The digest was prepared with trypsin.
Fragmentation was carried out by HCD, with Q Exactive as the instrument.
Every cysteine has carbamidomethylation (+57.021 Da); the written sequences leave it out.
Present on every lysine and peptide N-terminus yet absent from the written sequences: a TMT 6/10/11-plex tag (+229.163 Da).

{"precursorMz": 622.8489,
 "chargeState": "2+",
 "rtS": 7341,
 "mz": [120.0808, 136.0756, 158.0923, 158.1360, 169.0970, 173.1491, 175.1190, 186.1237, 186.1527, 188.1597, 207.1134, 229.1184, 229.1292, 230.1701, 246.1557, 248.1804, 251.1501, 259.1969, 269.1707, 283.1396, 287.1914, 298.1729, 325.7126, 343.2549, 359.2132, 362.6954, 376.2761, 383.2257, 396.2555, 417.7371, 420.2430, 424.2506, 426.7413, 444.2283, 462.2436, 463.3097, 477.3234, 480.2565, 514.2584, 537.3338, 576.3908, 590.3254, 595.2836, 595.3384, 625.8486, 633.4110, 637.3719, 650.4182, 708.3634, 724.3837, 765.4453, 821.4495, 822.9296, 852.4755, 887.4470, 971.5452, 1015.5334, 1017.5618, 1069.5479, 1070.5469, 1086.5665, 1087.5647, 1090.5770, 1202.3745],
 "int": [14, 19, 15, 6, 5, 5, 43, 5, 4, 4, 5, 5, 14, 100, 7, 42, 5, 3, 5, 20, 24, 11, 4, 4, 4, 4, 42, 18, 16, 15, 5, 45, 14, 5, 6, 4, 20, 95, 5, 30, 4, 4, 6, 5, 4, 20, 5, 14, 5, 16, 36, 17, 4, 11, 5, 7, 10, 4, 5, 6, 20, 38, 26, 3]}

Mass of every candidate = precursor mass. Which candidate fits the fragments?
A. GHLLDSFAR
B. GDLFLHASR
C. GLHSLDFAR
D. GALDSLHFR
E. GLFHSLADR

Answer: A
Matched ions (b and y): 15 for A, 2 for B, 7 for C, 2 for D and 2 for E.

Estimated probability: 0.99
Marked peaks:
175.1190,y1
246.1557,y2
480.2565,y4
595.2836,y5
708.3634,y6
821.4495,y7
287.1914,b1
424.2506,b2
537.3338,b3
650.4182,b4
325.7126,b4++
765.4453,b5
383.2257,b5++
852.4755,b6
426.7413,b6++
158.0923,y1-NH3
229.1292,y2-NH3
462.2436,y4-H2O
417.7371,b6-H2O++
259.1969,a1
396.2555,a2
229.1184,internal LD
251.1501,internal HL
120.0808,imm F
230.1701,tag ion